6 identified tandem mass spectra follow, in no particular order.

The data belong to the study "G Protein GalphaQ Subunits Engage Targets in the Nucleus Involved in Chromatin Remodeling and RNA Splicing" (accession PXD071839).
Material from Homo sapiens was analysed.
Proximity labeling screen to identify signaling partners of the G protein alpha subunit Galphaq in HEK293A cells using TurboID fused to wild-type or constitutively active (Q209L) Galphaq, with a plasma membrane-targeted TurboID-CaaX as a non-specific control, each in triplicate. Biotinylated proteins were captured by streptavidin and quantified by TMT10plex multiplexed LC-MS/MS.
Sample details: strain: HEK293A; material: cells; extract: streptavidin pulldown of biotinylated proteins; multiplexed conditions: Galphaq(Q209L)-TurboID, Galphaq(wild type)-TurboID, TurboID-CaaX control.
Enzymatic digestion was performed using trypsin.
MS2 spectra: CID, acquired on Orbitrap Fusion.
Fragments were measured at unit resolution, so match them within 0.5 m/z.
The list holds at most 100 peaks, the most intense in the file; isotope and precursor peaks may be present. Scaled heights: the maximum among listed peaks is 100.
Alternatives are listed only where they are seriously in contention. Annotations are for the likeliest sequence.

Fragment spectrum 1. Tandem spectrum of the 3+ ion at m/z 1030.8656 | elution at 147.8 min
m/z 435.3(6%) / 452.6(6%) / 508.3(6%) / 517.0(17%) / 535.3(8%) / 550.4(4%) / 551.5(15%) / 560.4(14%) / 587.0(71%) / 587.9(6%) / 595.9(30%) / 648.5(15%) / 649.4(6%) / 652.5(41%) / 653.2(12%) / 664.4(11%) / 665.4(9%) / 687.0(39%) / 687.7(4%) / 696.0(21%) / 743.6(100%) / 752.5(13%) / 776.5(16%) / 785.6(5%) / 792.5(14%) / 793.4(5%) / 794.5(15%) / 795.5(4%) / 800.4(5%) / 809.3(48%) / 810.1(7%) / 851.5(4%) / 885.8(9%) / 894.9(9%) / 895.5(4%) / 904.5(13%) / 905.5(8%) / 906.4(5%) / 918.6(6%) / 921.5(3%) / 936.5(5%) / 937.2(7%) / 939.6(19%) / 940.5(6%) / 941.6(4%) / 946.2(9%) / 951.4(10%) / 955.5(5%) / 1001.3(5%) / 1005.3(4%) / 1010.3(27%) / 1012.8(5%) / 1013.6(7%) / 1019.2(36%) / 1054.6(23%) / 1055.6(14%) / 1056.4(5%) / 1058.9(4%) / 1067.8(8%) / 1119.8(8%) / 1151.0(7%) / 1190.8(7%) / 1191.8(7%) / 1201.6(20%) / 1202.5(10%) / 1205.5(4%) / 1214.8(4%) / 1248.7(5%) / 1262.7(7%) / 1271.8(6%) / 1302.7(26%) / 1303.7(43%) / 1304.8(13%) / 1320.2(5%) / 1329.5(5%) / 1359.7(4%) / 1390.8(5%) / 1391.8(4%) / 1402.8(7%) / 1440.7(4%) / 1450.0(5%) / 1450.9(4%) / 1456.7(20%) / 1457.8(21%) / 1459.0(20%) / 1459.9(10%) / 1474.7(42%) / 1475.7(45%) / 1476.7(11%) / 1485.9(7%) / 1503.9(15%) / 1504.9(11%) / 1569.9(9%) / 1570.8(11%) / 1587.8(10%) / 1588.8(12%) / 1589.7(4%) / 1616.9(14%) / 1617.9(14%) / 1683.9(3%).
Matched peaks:
ion	m/z
b12++	809.3
y12+ 13C	1475.7
b9+	1303.7
y12+	1474.7
b16++	1019.2
b8++	595.9
b16-H2O++	1010.3
y10+	1302.7
y8+	1054.6
b10++	696.0
y12-H2O+	1456.7
y9+	1201.6
y7+	939.6
b6++	517.0
b4+	776.5
y13++	794.5
b3+	648.5
b11+	1503.9
y6+	792.5
b12+ 13C	1617.9
b12+	1616.9
b7++	560.4
y8+ 13C	1055.6
b9+ 13C	1304.8
b5+	904.5
b11++	752.5
y13+ 13C	1588.8
y5+	664.4
y13-NH3+	1570.8
b11+ 13C	1504.9
y16++	951.4
y13+	1587.8
y9+ 13C	1202.5
y15++ or b14++	894.9
b2+	535.3
b5+ 13C	905.5
b7+	1119.8
b8+	1190.8
b11-H2O+	1485.9
b8+ 13C	1191.8
y7+ 13C	940.5
b3+ 13C	649.4
y3+	435.3
b15-H2O++	936.5
b10+	1390.8
y6+ 13C	793.4
y4+	550.4
b10+ 13C	1391.8
y11+	1359.7
y7-H2O+	921.5
Plausible peptides:
1) [TMTpro]-TEIQQQSALSLLN[Deamidated]GTFDFQNDFLR (confidence 98%)
Mods: a TMTpro tag on the N-terminus and deamidation on N13 | Intensity explained: 58% | Bond coverage: 20 of 23 | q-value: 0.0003 | Residues whose order the peaks leave open: T1-E2, F22-R24

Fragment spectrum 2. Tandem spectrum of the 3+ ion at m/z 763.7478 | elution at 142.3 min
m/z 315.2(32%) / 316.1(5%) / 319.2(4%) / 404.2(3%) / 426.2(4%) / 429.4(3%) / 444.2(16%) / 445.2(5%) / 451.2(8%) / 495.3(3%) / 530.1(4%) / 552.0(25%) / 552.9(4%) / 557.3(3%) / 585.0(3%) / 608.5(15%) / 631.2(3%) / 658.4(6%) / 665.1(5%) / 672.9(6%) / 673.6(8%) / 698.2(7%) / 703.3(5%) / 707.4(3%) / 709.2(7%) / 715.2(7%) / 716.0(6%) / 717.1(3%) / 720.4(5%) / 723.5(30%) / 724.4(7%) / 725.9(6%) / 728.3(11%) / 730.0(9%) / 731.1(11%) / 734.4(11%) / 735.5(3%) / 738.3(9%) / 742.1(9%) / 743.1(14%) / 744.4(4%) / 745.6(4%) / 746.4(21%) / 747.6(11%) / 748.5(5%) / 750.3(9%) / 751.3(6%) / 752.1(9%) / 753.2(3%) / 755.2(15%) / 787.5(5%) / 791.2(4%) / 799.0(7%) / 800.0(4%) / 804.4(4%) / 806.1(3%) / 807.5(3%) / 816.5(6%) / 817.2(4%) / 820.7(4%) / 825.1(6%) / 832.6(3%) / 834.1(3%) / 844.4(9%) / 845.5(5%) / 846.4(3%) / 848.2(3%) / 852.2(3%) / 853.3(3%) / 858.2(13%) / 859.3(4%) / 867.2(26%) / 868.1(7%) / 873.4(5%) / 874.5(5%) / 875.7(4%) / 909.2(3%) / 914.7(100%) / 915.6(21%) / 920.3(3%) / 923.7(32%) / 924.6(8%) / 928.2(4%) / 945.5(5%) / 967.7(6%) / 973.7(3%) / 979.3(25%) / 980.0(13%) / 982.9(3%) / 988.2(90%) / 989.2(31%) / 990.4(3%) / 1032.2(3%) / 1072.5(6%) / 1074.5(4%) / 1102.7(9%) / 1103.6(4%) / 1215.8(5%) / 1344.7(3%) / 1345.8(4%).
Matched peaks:
ion	m/z
b15-H2O++	914.7
b16++	988.2
b15++	923.7
y4+	315.2
b11++	723.5
b14++	867.2
b8++	552.0
b16-H2O++	979.3
y5+	444.2
b9++	608.5
b12-H2O++	743.1
b14-H2O++	858.2
b12++	752.1
y9+	844.4
b8+	1102.7
y7+	658.4
b9+	1215.8
y10+	945.5
y5+ 13C	445.2
y9+ 13C	845.5
b4+	703.3
b8+ 13C	1103.6
y5-H2O+	426.2
y11+	1074.5
b5+	804.4
y6+	557.3
b10+	1344.7
b1+	404.2
Plausible peptides:
1) [TMTpro]-VLGETANILETGETLEPAGA (confidence 90%)
Mods: a TMTpro tag on the N-terminus | Intensity explained: 53% | Bond coverage: 12 of 19 | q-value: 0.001 | Residues whose order the peaks leave open: L2-E4, A6-I8, P17-A20

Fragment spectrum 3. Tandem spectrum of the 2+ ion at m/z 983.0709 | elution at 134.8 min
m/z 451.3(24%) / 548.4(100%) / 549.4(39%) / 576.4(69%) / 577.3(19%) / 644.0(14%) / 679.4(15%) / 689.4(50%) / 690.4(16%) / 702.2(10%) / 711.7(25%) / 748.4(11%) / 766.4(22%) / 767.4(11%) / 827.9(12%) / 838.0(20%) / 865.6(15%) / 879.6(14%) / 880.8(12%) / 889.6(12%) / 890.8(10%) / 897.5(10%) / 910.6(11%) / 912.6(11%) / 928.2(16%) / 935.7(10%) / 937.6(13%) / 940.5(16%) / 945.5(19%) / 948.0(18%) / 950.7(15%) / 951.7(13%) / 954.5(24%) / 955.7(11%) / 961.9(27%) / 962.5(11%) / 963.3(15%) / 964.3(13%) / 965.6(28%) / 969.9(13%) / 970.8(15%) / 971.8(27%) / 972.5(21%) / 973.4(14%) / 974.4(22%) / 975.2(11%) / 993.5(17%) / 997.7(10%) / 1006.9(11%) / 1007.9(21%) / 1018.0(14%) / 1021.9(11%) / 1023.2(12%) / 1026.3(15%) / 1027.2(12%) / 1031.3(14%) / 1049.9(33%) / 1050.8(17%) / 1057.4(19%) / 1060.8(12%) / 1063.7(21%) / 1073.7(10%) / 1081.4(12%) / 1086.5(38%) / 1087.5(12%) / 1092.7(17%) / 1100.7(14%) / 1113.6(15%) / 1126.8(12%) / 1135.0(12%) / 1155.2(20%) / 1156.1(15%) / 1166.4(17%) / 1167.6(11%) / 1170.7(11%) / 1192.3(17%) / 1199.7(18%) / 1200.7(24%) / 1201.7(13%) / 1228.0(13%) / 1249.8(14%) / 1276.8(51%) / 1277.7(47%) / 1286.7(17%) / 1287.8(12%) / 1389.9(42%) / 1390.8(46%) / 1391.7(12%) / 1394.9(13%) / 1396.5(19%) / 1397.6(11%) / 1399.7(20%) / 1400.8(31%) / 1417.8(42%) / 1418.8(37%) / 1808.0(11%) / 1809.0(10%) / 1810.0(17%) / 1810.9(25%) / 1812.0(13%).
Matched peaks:
ion	m/z
y2+	548.4
b3+	576.4
y9+	1276.8
b4+	689.4
y9+ 13C	1277.7
b11+	1417.8
y10+	1389.9
y2+ 13C	549.4
b8+	1086.5
b11+ 13C	1418.8
b11-NH3+	1400.8
y1+	451.3
b7-H2O+	954.5
y4+	766.4
precursor-H2O++	974.4
b7+	972.5
b11-H2O+	1399.7
b3+ 13C	577.3
b9+	1199.7
y7+	1092.7
b10+	1286.7
y6+	993.5
b4+ 13C	690.4
y3+	679.4
y5+	879.6
b7+ 13C	973.4
b8+ 13C	1087.5
b10+ 13C	1287.8
y4+ 13C	767.4
Plausible peptides:
1) [TMTpro]-GVDLPSVNLSMPK[TMTpro] (confidence 99%)
Mods: a TMTpro tag on the N-terminus and a TMTpro tag on K13 | Intensity explained: 44% | Bond coverage: 9 of 12 | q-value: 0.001 | Residues whose order the peaks leave open: G1-D3, P5-S6

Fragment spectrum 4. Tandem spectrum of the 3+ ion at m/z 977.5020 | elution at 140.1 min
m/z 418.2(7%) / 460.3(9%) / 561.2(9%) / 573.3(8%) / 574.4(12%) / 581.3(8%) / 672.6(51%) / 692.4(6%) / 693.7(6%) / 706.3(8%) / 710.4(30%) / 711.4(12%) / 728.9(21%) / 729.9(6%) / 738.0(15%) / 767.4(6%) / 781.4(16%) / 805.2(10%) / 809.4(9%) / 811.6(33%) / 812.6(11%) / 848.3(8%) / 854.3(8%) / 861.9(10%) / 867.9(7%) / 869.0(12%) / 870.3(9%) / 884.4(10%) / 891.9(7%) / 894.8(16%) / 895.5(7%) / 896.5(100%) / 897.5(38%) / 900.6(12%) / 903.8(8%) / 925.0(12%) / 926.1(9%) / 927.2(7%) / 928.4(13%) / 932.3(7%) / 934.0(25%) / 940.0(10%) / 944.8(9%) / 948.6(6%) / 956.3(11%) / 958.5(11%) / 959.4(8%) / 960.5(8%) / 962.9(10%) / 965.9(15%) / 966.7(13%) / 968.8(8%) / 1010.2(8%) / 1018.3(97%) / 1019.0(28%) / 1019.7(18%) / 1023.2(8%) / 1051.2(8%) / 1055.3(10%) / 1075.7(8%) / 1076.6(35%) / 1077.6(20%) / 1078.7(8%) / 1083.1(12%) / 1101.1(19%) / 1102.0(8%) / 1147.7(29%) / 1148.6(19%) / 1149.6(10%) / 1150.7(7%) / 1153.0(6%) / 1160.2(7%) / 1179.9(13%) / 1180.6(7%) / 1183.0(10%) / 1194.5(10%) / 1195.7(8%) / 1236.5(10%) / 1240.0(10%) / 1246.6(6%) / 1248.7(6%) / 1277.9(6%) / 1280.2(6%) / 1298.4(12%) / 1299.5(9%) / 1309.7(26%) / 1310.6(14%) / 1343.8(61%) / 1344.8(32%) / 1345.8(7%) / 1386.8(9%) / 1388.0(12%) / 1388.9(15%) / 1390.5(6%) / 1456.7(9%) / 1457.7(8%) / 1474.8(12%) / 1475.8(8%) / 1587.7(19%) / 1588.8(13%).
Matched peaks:
ion	m/z
b5+	896.5
y19++	1018.3
y13+	1343.8
y13++	672.6
b5+ 13C	897.5
y10+	1076.6
y15++	811.6
y13+ 13C	1344.8
y6+	710.4
y11+	1147.7
b9+	1309.7
y14-H2O++ or b10++	728.9
y10+ 13C	1077.6
y11+ 13C	1148.6
b11+	1587.7
y9+	1019.7
b4+	781.4
y14++	738.0
b9+ 13C	1310.6
b11+ 13C	1588.8
b19++	1179.9
b14++	928.4
y6+ 13C	711.4
y14+	1474.8
y16++	869.0
b8+	1194.5
y4+	460.3
y7+	809.4
b10+	1456.7
b8+ 13C	1195.7
y20++	1075.7
y5+	573.3
b10+ 13C	1457.7
y14+ 13C	1475.8
b2+	581.3
b1+	418.2
y12+	1246.6
y6-H2O+	692.4
Plausible peptides:
1) [TMTpro]-IYAEDPSNN[Deamidated]FMPVAGPLVHLSTPR (confidence 85%)
2) [TMTpro]-IYAEDPSN[Deamidated]NFMPVAGPLVHLSTPR (confidence 15%)
Localization is not certain.
Mods: a TMTpro tag on the N-terminus and deamidation on N9 | Intensity explained: 59% | Bond coverage: 16 of 23 | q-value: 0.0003 | Residues whose order the peaks leave open: A3-E4, P6-N8, P16-L17, S21-R24

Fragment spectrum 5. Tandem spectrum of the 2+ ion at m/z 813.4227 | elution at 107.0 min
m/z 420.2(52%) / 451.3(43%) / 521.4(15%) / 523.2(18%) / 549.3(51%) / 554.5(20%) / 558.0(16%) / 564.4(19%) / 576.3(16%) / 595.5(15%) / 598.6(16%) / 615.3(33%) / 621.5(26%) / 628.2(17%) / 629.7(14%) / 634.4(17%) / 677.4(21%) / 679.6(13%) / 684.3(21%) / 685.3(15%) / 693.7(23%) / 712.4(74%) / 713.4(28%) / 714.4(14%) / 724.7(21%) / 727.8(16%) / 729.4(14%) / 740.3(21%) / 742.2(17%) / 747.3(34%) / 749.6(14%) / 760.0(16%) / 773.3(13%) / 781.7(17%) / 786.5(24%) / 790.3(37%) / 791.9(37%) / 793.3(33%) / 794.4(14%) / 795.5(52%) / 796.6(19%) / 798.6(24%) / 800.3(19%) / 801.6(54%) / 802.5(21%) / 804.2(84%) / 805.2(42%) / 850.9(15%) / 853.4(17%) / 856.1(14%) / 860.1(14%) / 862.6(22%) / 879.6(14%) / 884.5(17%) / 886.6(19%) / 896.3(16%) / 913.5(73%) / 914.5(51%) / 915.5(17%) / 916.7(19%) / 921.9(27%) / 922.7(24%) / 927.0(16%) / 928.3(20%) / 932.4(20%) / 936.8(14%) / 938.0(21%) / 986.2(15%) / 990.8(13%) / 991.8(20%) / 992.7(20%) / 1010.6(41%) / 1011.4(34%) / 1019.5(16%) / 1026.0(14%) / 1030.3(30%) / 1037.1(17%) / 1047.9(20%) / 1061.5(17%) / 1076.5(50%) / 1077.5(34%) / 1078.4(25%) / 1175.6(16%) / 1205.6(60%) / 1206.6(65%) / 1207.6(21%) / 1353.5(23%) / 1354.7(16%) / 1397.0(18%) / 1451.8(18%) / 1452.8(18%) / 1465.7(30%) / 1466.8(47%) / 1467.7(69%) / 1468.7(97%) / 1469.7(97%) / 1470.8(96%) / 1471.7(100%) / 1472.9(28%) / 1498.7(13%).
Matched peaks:
ion	m/z
precursor-H2O++	804.2
b3+	712.4
y8+	913.5
y10+	1205.6
b1+	420.2
y8+ 13C	914.5
b2+	549.3
y9+	1076.5
b6+	1010.6
y9+ 13C	1077.5
b6+ 13C	1011.4
y5+	615.3
b3+ 13C	713.4
a3+	684.3
b5+	896.3
a2+	521.4
y6+	729.4
Plausible peptides:
1) [TMTpro]-DEYPSNPMVLR via the M+1 peak (confidence 95%)
Mods: a TMTpro tag on the N-terminus | Intensity explained: 25% | Bond coverage: 5 of 10 | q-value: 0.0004 | Residues whose order the peaks leave open: P4-S5, P7-R11

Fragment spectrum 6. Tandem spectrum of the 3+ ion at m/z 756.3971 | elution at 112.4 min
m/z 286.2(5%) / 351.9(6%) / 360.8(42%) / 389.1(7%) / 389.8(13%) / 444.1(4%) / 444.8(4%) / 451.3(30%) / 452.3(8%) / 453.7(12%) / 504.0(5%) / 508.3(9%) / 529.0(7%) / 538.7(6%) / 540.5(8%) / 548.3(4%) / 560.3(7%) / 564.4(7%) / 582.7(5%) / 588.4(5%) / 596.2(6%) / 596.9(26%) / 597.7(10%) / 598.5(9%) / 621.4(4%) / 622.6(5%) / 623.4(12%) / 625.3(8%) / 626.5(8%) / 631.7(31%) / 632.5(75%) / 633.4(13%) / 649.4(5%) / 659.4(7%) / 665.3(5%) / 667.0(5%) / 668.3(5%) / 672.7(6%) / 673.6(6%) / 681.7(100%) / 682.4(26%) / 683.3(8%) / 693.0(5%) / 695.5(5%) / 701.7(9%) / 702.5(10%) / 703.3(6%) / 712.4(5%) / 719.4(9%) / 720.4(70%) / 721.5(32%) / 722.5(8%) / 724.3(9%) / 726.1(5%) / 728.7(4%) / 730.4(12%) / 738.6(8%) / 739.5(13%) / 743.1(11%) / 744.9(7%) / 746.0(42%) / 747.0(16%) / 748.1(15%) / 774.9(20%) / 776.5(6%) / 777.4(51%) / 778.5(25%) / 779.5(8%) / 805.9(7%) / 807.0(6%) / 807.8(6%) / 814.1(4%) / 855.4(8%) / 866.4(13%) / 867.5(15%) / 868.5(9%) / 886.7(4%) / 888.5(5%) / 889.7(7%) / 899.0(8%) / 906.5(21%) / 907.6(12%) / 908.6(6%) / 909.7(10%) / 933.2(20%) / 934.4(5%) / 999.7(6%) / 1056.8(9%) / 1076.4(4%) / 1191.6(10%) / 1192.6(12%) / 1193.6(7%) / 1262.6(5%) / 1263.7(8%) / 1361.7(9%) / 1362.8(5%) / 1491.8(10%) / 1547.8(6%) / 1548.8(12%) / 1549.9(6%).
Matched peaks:
ion	m/z
b10++	681.7
y4+	720.4
y5+	777.4
y4++	360.8
b11++	746.0
y4+ 13C	721.5
b9++	631.7
y1+	451.3
y5+ 13C	778.5
y6+	906.5
b5+	866.4
y6++	453.7
y12+	1548.8
y3+	623.4
y6+ 13C	907.6
y4-H2O+	702.5
b8+	1191.6
y11++	701.7
b10+	1361.7
b4+	719.4
y2+	508.3
y1+ 13C	452.3
y12+ 13C	1549.9
b12+	1547.8
y4-H2O+ 13C	703.3
b10+ 13C	1362.8
y9++	588.4
b9+	1262.6
y6-H2O+	888.5
Plausible peptides:
1) [TMTpro]-LDADM[Oxidation]PEVAVEGPN[Deamidated]GK[TMTpro] (confidence 95%)
Mods: a TMTpro tag on the N-terminus, oxidation on M5, deamidation on N14 and a TMTpro tag on K16 | Intensity explained: 48% | Bond coverage: 11 of 15 | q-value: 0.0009 | Residues whose order the peaks leave open: L1-D4, P6-E7